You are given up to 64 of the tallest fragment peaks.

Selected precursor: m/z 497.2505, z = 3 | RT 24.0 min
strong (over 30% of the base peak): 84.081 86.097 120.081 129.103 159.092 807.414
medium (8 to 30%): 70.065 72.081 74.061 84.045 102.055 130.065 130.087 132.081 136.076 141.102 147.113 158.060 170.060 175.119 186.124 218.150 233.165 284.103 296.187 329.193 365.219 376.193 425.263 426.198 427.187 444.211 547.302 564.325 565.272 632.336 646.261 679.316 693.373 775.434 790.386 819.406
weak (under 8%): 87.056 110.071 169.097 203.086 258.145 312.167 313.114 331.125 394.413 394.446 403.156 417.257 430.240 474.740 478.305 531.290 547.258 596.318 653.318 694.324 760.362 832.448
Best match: KC(cam)NNELVTTTPGR
Confidence in the match: good
Elemental formula: C60H104N20O22S
Monoisotopic mass: 1488.7355 Da
Precursor error: -3.9 ppm
Matched intensity: 29%
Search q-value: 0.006
Neutral mass: 1488.730 Da
Peak labels: 175.119: y1 | 329.193: y3 | 430.240: y4 | 531.290: y5 | 632.336: y6 | 646.261: b5 | 312.167: y3-17 | 70.065: immonium P | 72.081: immonium V | 74.061: immonium T | 84.045: immonium E-18 | 84.081: immonium K-17 | 86.097: immonium L/I | 87.056: immonium N | 102.055: immonium E

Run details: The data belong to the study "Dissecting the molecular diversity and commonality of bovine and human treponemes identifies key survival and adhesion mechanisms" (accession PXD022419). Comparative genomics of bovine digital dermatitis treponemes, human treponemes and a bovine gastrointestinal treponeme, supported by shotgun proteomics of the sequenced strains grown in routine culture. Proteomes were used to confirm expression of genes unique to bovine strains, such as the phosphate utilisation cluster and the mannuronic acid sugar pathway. Conditions of this sample: organism: Treponema phagedenis; material: cell pellet. Enzyme used for proteolysis: trypsin. The instrument was Q Exactive.